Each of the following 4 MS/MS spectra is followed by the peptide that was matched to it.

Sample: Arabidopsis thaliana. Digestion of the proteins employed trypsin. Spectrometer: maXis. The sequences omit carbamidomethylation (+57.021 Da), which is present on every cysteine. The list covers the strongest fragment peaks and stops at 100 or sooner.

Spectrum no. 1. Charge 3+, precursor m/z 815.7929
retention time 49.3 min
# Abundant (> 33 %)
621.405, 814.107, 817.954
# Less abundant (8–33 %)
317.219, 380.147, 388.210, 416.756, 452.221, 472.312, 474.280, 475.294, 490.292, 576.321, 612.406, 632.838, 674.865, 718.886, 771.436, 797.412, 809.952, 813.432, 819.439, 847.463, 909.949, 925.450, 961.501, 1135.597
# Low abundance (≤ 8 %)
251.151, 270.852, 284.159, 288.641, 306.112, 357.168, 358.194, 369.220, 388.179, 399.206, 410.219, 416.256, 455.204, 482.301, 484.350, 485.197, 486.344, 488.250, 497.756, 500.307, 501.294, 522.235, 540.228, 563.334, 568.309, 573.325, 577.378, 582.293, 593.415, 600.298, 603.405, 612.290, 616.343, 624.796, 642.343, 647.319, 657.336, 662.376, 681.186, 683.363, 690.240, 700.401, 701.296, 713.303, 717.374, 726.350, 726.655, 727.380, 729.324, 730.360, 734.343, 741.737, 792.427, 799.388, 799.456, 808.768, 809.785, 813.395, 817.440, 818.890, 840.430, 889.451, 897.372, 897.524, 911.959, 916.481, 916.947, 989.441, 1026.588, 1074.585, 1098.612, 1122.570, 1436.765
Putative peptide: HLHLSLVANPSHLEAVDPVVIGK - 90%
Calculated monoisotopic mass: 2444.3540 Da
Share of listed intensity explained: 9%
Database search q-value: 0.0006
Observed mass: 2444.357 Da
Peak annotations: b2 (251.151); y3 (317.219); b3 (388.210); b4 (501.294); b11-H2O^2 (576.321); y6 (612.406); precursor-H2O^3 (809.785); y9 (897.524); y10 (1026.588)

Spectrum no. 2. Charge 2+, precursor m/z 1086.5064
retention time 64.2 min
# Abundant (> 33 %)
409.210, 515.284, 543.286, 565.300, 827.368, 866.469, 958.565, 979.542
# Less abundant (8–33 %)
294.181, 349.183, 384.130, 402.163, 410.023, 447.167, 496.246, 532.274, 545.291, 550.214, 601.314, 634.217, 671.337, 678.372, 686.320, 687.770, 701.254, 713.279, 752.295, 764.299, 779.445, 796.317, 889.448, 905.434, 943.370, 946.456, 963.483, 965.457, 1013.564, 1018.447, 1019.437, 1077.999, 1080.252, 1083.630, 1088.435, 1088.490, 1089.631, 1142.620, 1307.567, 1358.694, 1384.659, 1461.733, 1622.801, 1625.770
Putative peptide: FSDDSYVESYISTIGVDFK - 99%
Calculated monoisotopic mass: 2170.9946 Da
Share of listed intensity explained: 36%
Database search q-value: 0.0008
Observed mass: 2170.998 Da
Peak annotations: y2 (294.181); y3 (409.210); y5 (565.300); y12-NH3^2 (671.337); y6 (678.372); y7 (779.445); b7-H2O (796.317); y8 (866.469); b8 (943.370); y9 (979.542); precursor-NH3^2 (1077.999); y10 (1142.620); y12 (1358.694)

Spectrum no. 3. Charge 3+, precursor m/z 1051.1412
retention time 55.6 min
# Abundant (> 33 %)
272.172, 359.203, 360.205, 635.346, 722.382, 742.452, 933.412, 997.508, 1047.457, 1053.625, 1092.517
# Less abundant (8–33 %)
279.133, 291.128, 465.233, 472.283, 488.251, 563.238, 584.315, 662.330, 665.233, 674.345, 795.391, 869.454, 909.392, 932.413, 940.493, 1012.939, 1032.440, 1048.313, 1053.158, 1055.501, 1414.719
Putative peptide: RYPNAEIVWCQEEAM(ox)NM(ox)GAFSYISPR - 90%
Calculated monoisotopic mass: 3150.3998 Da
Share of listed intensity explained: 34%
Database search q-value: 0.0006
Observed mass: 3150.402 Da
Peak annotations: y2 (272.172); y3 (359.203); y4 (472.283); y5 (635.346); y6 (722.382); y7 (869.454); y8 (940.493); y9 (997.508)

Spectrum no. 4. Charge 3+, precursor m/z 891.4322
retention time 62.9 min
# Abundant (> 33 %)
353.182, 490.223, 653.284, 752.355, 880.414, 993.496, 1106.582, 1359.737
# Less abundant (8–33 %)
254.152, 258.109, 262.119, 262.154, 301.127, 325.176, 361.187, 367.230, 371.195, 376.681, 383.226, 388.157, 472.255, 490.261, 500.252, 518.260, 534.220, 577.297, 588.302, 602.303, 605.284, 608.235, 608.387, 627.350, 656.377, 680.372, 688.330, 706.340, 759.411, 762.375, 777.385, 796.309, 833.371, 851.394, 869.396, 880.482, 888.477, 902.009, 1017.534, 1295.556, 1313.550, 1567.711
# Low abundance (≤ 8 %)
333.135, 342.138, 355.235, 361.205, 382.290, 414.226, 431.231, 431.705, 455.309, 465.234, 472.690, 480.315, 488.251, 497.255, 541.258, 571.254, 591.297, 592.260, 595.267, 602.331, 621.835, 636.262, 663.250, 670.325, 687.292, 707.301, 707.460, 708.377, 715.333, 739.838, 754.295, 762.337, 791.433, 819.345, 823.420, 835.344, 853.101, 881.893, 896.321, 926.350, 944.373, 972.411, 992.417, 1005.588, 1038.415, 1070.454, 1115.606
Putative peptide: EQIFSTYSDNQPGVLIQVYEGER - 99%
Calculated monoisotopic mass: 2671.2766 Da
Share of listed intensity explained: 59%
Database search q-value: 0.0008
Observed mass: 2671.275 Da
Peak annotations: PGV internal (254.152); b2 (258.109); b3-H2O (353.182); LIQ internal (355.235); y3 (361.187); b3 (371.195); y6^2 (376.681); y7-H2O^2 (431.705); PGVLI internal (480.315); y8-H2O^2 (488.251); y4 (490.223); y8^2 (497.255); b4-H2O (500.252); b4 (518.260); a5 (577.297); b5 (605.284); y5-NH3 (636.262); y5 (653.284); y12^2 (680.372); b6-H2O (688.330); b6 (706.340); y6 (752.355); b7-H2O (851.394); b7 (869.396); y7 (880.414); y8 (993.496); y9 (1106.582); b11-H2O (1295.556); b11 (1313.550); y12 (1359.737)